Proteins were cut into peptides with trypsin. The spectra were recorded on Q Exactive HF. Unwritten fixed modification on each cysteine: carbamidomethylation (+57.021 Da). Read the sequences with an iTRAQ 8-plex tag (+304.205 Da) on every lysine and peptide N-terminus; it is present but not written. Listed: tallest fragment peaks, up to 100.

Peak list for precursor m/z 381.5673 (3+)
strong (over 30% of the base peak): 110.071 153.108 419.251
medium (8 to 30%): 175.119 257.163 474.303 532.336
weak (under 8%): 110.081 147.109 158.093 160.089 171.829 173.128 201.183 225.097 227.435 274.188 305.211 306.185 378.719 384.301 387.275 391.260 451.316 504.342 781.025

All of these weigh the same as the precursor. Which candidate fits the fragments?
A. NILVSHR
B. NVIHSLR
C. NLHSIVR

C, peptide NLHSIVR. For the b and y ions, the match counts are 4 for A, 2 for B and 8 for C.

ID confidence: near certain
Matched peaks: 110.071 is Imm-H | 158.093 is y1-NH3 | 175.119 is y1 | 225.097 is int HS | 257.163 is y2-NH3 | 274.188 is y2 | 305.211 is intact tag | 306.185 is y5++ | 378.719 is b4++ | 387.275 is y3 | 391.260 is a1 | 419.251 is b1 | 474.303 is y4 | 504.342 is a2 | 532.336 is b2